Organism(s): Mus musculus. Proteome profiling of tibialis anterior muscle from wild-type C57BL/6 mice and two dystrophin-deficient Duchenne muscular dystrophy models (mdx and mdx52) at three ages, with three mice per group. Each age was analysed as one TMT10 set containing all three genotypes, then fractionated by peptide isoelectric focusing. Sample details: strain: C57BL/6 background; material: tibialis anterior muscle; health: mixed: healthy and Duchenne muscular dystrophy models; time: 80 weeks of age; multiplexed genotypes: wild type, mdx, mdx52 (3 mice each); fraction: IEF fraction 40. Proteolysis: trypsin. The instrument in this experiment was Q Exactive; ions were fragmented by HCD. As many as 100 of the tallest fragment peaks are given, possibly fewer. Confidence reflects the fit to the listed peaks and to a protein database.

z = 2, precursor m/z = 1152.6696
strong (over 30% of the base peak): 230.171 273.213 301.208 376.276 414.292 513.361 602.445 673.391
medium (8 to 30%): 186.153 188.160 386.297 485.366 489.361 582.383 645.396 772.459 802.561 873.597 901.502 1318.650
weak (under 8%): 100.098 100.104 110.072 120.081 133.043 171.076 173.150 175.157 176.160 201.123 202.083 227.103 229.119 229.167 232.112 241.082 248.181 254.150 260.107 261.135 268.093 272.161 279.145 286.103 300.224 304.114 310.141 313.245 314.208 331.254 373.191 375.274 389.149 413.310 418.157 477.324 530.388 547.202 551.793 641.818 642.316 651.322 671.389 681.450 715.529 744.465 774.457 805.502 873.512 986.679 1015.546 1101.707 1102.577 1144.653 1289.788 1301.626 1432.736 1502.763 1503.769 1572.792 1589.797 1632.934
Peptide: [+229.1629]-ALVC[+57.0215]VENSTDLASILIK[+229.1629] [99%]
Mods: a TMT 6/10/11-plex tag on the N-terminus, carbamidomethylation on C4 and a TMT 6/10/11-plex tag on K17
Molecular formula: C96[13C]8H180N22[15N]2O31S
Calculated monoisotopic mass: 2303.3176 Da
Precursor error: +3.1 ppm
Explained intensity: 86%
Bonds covered: 16 of 16
Protein: Titin (Ttn, A2ASS6)
Location: 28706-28722
Termini: one end was not made by the enzyme
Order taken from the database: none
Fragment annotation:
y1 376.276
y2 489.361
y3 602.445
y4 715.529
y5 802.561
y6 873.597
y7 986.679
y8 1101.707
y10 1289.788
y10^2 645.396
b1 301.208
b2 414.292
b3 513.361
b4 673.391
b5 772.459
b6 901.502
b7 1015.546
b8 1102.577
b10 1318.650
b12 1502.763
b13 1589.797
b10-17 1301.626
b13-17 1572.792
a1 273.213
a2 386.297
a3 485.366
a5 744.465
a6 873.512
internal SI 201.123
internal NS 202.083
internal VE 229.119
internal VC[+57.0215]-28 232.112
internal LAS-18 254.150
internal VC[+57.0215] 260.107
internal LAS 272.161
internal STD-18 286.103
internal STD 304.114
internal SIL 314.208
internal LVC[+57.0215] 373.191
internal C[+57.0215]VE 389.149
internal NSTD 418.157
immonium C(cam) 133.043
intact tag 230.171
b12 iso1 1503.769